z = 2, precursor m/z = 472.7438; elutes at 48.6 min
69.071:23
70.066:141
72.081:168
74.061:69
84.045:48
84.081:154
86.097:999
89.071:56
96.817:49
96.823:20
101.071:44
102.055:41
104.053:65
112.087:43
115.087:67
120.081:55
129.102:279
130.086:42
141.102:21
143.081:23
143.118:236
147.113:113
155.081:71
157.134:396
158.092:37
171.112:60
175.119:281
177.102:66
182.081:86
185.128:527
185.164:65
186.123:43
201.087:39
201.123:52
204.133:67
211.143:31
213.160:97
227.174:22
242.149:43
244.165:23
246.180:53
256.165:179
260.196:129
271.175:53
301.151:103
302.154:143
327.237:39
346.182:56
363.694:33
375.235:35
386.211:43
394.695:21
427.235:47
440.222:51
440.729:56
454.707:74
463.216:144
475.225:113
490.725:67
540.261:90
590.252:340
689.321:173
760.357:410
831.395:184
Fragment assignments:
175.119 → y1 +R
346.182 → y3 +NG
475.225 → y4 +E
590.252 → y5 +D
689.321 → y6 +V
760.357 → y7 +A
831.395 → y8 +A
185.128 → b2 +IA
256.165 → b3 +A
158.092 → y1-17
157.134 → a2
115.087 → int(AA-28)
143.081 → int(AA)
143.118 → int(AV-28)
171.112 → int(AV)
242.149 → int(AAV)
72.081 → V immonium
84.045 → E-18 immonium
86.097 → L/I immonium
102.055 → E immonium
112.087 → R-17 immonium
Proposed sequence: IAAVDENGR
Chance of being right: 99%
Molecular formula: C38H65N13O15
Error: +0.8 ppm
Cleavages seen: 7 of 8
Observed mass: 943.473 Da
Order not fixed by the main ion series: N7-G8

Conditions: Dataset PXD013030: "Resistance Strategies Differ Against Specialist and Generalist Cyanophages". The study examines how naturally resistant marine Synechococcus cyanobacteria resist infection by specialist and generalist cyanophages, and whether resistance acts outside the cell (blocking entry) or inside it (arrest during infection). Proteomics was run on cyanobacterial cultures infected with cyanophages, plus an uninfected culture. Conditions of this sample: organism: Synechococcus; treatment: uninfected. The digestion used trypsin. The measurements used Q Exactive as the mass spectrometer and HCD for fragmentation.